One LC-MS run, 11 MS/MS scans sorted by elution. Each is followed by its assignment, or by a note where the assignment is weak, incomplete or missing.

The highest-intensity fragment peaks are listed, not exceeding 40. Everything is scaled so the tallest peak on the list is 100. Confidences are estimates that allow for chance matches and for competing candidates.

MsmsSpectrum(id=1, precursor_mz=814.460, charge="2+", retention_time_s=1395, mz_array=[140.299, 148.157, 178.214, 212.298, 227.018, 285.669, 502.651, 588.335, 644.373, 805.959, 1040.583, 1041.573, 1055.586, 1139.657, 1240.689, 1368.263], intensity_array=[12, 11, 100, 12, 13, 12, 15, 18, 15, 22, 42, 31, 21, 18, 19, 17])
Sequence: KTSATVGPK[GG]APSGGKK (prob. 0.90)
Ion assignments: y7+ = 644.373; y10+ = 1040.583; y11+ = 1139.657; y12+ = 1240.689; b6+ = 588.335; b10+ = 1055.586

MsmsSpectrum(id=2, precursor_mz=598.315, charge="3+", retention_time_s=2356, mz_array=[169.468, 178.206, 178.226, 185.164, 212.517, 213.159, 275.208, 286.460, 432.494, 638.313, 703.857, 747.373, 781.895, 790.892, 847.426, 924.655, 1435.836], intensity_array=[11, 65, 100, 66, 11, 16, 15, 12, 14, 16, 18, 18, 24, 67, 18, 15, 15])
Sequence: VISSIEQK[GG]TDTSDKK (prob. 0.80); else VISSIEQKTDTSDK[GG]K (prob. 0.05)
The peaks do not settle the modification site.
Ion assignments (top candidate): y2+ = 275.208; y11++ = 703.857; y12++ = 747.373; y13++ = 790.892; y14++ = 847.426; b2+ = 213.159; y10-H2O++ = 638.313; a2+ = 185.164

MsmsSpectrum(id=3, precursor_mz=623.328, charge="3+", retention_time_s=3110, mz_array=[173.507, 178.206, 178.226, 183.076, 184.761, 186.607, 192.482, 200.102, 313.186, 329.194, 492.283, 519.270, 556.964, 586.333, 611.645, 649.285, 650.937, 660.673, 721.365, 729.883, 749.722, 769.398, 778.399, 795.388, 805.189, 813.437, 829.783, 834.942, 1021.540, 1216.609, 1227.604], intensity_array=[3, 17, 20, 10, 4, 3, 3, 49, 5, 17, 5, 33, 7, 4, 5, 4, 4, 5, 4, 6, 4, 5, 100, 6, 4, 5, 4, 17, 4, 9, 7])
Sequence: AQIPK[GG]MEQELKEPGR (prob. 0.90)
Ion assignments: y3+ = 329.194; y5+ = 586.333; y10+ = 1216.609; y11++ = 729.883; y12++ = 778.399; y12+++ = 519.270; y13++ = 834.942; y13+++ = 556.964; b2+ = 200.102; b3+ = 313.186; y11-NH3++ = 721.365; y12-H2O++ = 769.398; b2-NH3+ = 183.076

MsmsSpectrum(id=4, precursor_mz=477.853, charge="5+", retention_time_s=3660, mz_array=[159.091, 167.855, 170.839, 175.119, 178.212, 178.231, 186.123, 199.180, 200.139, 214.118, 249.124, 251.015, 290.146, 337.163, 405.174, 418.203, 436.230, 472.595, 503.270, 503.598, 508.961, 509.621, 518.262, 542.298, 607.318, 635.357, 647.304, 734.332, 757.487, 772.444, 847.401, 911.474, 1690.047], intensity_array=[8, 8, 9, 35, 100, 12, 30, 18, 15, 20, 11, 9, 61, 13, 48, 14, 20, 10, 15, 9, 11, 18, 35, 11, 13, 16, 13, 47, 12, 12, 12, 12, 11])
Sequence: VNVDK[GG]VLERDQKLSELDDR (prob. 0.60); else VNVDKVLERDQK[GG]LSELDDR (prob. 0.30)
The peaks do not settle the modification site.
Ion assignments (top candidate): y1+ = 175.119; y2+ = 290.146; y3+ = 405.174; y4+ = 518.262; y5+ = 647.304; y6+ = 734.332; y7+ = 847.401; b2+ = 214.118; a2+ = 186.123

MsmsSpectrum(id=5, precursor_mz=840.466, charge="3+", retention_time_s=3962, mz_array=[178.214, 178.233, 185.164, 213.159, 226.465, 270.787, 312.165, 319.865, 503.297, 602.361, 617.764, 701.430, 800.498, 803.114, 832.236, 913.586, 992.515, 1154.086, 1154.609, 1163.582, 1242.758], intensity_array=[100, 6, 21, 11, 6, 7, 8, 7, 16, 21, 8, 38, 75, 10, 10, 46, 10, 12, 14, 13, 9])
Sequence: IVADKDYSVTANSK[GG]IVVVTAGVR (prob. 0.80); else IVADK[GG]DYSVTANSKIVVVTAGVR (prob. 0.05)
The peaks do not settle the modification site.
Ion assignments (top candidate): y5+ = 503.297; y6+ = 602.361; y7+ = 701.430; y8+ = 800.498; y9+ = 913.586; y11+ = 1242.758; b2+ = 213.159; b11+ = 1163.582; a2+ = 185.164

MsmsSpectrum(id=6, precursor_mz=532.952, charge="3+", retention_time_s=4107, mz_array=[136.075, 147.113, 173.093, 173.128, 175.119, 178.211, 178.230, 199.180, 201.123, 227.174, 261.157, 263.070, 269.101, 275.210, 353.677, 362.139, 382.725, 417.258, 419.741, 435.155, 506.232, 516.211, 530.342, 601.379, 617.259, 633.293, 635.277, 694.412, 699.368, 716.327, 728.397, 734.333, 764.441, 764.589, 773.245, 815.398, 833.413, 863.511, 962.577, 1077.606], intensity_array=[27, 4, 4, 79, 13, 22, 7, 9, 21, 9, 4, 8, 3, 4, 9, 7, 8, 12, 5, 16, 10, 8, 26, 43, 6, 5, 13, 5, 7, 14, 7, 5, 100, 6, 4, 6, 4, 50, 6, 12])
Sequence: TVTAM[Oxidation]DVVYALK[GG]R (prob. 0.99)
Ion assignments: y1+ = 175.119; y2+ = 417.258; y3+ = 530.342; y4+ = 601.379; y5+ = 764.441; y5++ = 382.725; y6+ = 863.511; y7+ = 962.577; y8+ = 1077.606; b2+ = 201.123; b6+ = 635.277; b7+ = 734.333; b8+ = 833.413; b6-H2O+ = 617.259; b7-H2O+ = 716.327; b8-H2O+ = 815.398; a2+ = 173.128; TA internal = 173.093; M[Oxidation]D internal = 263.070; M[Oxidation]DV internal = 362.139; TAM[Oxidation]D internal = 435.155; Imm-Y = 136.075

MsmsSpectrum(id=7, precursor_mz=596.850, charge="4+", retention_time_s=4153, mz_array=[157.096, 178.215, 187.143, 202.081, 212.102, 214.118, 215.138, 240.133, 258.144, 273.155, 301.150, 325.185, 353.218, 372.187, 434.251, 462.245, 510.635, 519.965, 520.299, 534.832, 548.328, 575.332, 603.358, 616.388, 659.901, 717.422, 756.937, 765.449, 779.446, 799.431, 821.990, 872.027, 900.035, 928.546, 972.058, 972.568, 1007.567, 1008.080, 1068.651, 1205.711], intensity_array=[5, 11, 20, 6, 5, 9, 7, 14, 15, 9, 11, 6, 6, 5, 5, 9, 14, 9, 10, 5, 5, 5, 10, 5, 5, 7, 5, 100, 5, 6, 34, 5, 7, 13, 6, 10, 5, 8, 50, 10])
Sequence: GVTIASGGVLPNIHPELLAKK[GG]R (prob. 0.55); else GVTIASGGVLPNIHPELLAK[GG]KR (prob. 0.40)
The peaks do not settle the modification site.
Ion assignments (top candidate): y4+ = 616.388; y8+ = 1068.651; y8++ = 534.832; y9+ = 1205.711; y9++ = 603.358; y10++ = 659.901; y12++ = 765.449; y12+++ = 510.635; y13++ = 821.990; y13+++ = 548.328; y15++ = 900.035; y16++ = 928.546; y17++ = 972.058; b2+ = 157.096; b3+ = 258.144; y12-NH3++ = 756.937; b3-H2O+ = 240.133; b4-H2O+ = 353.218; TI-CO internal = 187.143; SGG internal = 202.081; PN internal = 212.102; GGV internal = 214.118; TI internal = 215.138; SGGV internal = 301.150; LPN internal = 325.185; PNIH internal = 462.245; y17++ 13C = 972.568

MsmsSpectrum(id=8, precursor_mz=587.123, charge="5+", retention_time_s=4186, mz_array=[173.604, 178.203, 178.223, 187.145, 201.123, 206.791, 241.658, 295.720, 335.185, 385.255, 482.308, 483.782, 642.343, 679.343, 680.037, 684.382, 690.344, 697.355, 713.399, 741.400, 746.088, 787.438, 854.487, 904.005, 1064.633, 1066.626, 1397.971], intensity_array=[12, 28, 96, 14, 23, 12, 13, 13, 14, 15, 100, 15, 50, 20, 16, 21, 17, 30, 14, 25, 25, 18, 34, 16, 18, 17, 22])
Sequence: EK[GG]EPVVVETVEEKKEPILVC[Carbamidomethyl]PPLR (prob. 0.90)
Ion assignments: y3+ = 385.255; y4+ = 482.308; y4++ = 241.658; y5+ = 642.343; y6+ = 741.400; y7+ = 854.487; y9+ = 1064.633; y15++ = 904.005; b5+ = 697.355; b5-H2O+ = 679.343; TV internal = 201.123

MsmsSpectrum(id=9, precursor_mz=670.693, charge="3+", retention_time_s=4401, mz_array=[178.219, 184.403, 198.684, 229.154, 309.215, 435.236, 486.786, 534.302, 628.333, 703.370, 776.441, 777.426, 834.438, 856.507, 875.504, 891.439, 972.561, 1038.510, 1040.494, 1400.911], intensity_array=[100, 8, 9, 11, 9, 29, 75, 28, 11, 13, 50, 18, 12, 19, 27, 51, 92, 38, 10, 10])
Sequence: KFGEAIGMGFPVK[GG]VPYR (prob. 0.90)
Ion assignments: y3+ = 435.236; y4+ = 534.302; y5+ = 776.441; y6+ = 875.504; y7+ = 972.561; y7++ = 486.786; b7+ = 703.370; b9+ = 891.439; b10+ = 1038.510

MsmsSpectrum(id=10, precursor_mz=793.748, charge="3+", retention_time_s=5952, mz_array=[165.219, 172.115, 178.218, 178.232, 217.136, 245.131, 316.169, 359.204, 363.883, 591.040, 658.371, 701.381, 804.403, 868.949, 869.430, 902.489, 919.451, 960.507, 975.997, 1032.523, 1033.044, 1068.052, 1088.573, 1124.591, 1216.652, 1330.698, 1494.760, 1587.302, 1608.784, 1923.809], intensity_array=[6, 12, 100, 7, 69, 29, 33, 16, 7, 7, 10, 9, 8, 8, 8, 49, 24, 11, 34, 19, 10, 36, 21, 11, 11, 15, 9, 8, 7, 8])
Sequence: MIAILTENYGGKWPFWLSPR (prob. 0.99)
Ion assignments: y3+ = 359.204; y5+ = 658.371; y7+ = 902.489; y8+ = 1088.573; y9+ = 1216.652; y11+ = 1330.698; y13++ = 804.403; y15++ = 919.451; y16++ = 975.997; y17++ = 1032.523; y18++ = 1068.052; y19++ = 1124.591; b2+ = 245.131; b3+ = 316.169; b8-NH3+ = 869.430; a2+ = 217.136

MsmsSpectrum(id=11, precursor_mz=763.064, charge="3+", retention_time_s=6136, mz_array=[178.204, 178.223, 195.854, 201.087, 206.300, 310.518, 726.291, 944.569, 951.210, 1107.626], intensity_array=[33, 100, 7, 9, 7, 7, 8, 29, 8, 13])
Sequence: AEIYEAFENIYPILK[GG]GFR (prob. 0.60)
Ion assignments: y7+ = 944.569; y8+ = 1107.626; b2+ = 201.087

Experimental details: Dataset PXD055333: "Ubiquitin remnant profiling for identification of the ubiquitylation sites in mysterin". The sample analysed here came from Homo sapiens. Sample details: strain: HEK293T; material: cells; genotype: mysterin ATPase mutant (K2426A/K2775A) overexpression; extract: K-ε-GG ubiquitin remnant peptide enrichment. Proteins were subjected to digestion with trypsin. The instrument in this experiment was Orbitrap Fusion Lumos; ions were fragmented by HCD.